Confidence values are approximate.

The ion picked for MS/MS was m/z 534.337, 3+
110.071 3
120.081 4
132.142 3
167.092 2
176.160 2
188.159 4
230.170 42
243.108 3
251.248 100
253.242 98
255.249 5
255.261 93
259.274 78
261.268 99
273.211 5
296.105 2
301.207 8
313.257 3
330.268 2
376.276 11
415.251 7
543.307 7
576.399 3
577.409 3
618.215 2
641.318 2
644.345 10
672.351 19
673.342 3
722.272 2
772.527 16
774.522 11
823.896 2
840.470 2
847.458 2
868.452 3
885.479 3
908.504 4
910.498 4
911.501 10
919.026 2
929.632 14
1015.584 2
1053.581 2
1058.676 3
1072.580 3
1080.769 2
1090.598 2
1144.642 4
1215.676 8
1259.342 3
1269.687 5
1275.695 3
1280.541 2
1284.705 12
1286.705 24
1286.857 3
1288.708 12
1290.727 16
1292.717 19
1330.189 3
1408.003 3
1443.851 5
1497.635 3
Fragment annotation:
376.276 → y1 +K[TMT6plex]
301.207 → b1 +[TMT6plex]-A
415.251 → b2 +N
543.307 → b3 +Q
672.351 → b4 +E
273.211 → a1
230.170 → whole tag
Leading candidate: [TMT6plex]-ANQEPVK[TMT6plex]K[TMT6plex] - 90%
Formula: C63[13C]12H128N15[15N]3O19
Cleavages seen: 5 of 7
Species: Mytilus galloprovincialis
Measured neutral mass: 1599.989 Da
Order taken from the database: P5-K7

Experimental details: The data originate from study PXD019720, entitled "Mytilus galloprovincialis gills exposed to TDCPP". Species of origin: Mytilus galloprovincialis. The sample: run type: fraction series; material: gills; mixed conditions: control, solvent control (acetone) and TDCPP 10 µg/L at 7 and 28 days; extract: high pH reversed-phase peptide fraction; fraction: fraction 5. Enzyme used for proteolysis: trypsin. Instrument: LTQ Orbitrap Elite.